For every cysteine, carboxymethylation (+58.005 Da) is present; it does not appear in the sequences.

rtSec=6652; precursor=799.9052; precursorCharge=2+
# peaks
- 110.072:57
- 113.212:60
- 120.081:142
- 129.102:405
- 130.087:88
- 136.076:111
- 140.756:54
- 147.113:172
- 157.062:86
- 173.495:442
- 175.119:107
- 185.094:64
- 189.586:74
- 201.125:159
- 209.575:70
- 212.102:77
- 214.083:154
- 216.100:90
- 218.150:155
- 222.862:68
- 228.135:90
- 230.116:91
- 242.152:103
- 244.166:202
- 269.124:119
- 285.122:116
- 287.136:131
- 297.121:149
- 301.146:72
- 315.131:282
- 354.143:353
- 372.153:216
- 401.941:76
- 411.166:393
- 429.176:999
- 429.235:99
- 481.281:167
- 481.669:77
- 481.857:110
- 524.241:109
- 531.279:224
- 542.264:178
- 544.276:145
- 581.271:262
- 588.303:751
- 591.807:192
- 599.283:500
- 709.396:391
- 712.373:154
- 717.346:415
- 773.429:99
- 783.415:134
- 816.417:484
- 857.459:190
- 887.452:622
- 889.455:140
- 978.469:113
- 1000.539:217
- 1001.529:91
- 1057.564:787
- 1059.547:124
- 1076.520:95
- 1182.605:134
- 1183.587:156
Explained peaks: y1 147.113, y2 218.150, y5 531.279, y6 588.303, y7 717.346, y8 816.417, y9 887.452, y10 1000.539, y11 1057.564, b2 157.062, b3 214.083, b4 315.131, b5 372.153, b6 429.176, b7 542.264, b8 599.283, b9 712.373, b10 783.415, y1-H2O 129.102, y1-NH3 130.087, y2-NH3 201.125, b4-H2O 297.121, b5-H2O 354.143, b6-H2O 411.166, b7-H2O 524.241, b8-H2O 581.271, a4 287.136, int PS 185.094, int GTG 216.100, int GGL 228.135, int AGT 230.116, int GLA 242.152
Shortlist:
- [+27.9949]-GAGTGGLGLAVEGPSEAK, 0.85
Backbone bonds with an ion: 14 of 17
Source protein: Filamin-A (FLNA, P21333)
Protein positions: 1382-1399
Species: Homo sapiens
Measured neutral mass: 1597.796 Da

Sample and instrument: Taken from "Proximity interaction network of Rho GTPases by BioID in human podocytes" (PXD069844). The sample was prepared from Homo sapiens. BioID proximity labelling in immortalized human podocytes with BirA-tagged RhoA, Rac1 and Cdc42 baits. Baits cover wild-type, nucleotide-free and constitutively active forms to map interactors of each nucleotide state. Proteolysis: trypsin. Mass spectrometer used: Orbitrap Fusion.